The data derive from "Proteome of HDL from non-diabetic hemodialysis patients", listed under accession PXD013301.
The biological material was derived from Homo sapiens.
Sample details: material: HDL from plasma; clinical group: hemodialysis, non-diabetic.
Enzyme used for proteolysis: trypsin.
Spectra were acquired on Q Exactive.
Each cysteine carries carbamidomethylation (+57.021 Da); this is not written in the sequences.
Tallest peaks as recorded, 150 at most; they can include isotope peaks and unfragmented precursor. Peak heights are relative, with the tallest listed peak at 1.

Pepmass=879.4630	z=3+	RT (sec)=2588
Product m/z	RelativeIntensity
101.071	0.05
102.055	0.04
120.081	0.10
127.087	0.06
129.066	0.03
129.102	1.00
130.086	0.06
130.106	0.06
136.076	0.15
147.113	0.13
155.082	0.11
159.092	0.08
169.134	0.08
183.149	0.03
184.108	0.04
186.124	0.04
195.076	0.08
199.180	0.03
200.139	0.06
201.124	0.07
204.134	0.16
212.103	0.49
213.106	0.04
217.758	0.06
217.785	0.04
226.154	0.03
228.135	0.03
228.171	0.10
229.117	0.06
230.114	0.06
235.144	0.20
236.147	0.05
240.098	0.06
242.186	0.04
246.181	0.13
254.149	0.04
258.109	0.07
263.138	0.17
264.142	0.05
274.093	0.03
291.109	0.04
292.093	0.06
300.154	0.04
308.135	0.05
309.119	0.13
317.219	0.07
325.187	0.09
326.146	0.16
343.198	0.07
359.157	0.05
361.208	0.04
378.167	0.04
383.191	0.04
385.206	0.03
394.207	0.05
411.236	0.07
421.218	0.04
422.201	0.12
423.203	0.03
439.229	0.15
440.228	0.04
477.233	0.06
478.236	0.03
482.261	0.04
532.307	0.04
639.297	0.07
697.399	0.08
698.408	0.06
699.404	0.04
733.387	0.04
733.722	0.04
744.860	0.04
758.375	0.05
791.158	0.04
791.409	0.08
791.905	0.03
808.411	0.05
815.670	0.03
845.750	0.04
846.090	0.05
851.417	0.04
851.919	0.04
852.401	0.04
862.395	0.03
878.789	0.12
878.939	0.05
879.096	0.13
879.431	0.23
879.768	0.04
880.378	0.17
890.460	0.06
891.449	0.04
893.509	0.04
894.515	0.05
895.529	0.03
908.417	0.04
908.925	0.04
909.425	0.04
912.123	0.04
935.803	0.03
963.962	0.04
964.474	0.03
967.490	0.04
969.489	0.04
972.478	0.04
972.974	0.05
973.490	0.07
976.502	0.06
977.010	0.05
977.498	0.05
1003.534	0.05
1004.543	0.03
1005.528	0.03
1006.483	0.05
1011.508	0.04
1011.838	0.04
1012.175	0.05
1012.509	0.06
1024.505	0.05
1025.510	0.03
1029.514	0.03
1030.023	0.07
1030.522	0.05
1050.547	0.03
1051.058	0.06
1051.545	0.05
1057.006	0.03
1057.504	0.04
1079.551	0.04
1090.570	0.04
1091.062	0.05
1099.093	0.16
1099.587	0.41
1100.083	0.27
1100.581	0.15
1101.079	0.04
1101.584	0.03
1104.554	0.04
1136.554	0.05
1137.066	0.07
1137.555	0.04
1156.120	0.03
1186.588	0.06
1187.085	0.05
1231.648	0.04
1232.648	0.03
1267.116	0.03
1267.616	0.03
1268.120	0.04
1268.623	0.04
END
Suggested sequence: NPNLPPETVDSLKN(deam)ILTSNNIDVK 85%
Mass error: -1.3 ppm; Backbone bonds with an ion: 10 of 23; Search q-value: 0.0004; Protein: Apolipoprotein D (APOD, P05090); Protein positions: 152-175; Neutral mass: 2635.367 Da; Stretches of unproven order: N1-P2, P6-K13, N14-I15, T17-I21
Annotated peaks: 102.055 is immonium E; 129.102 is y1-H2O; 130.086 is y1-NH3; 130.106 is y1-H2O iso1; 147.113 is y1; 184.108 is a2; 195.076 is b2-NH3; 212.103 is b2; 213.106 is b2 iso1; 228.171 is y2-H2O; 246.181 is y2; 308.135 is b3-H2O; 309.119 is b3-NH3; 325.187 is internal-PNL; 326.146 is b3; 343.198 is y3-H2O; 361.208 is y3; 411.236 is a4; 421.218 is b4-H2O; 422.201 is b4-NH3; 423.203 is b4-NH3 iso1; 439.229 is b4; 639.297 is internal-PPETVD; 808.411 is b15-H2O^2; 890.460 is y8; 1003.534 is y9; 1004.543 is y9 iso1; 1051.058 is y19^2; 1090.570 is y20-H2O^2; 1091.062 is y20-H2O^2 iso1; 1099.587 is y20^2; 1100.083 is y20^2 iso1; 1100.581 is y20^2 iso2; 1101.079 is y20^2 iso3; 1156.120 is y21^2; 1231.648 is y11; 1232.648 is y11 iso1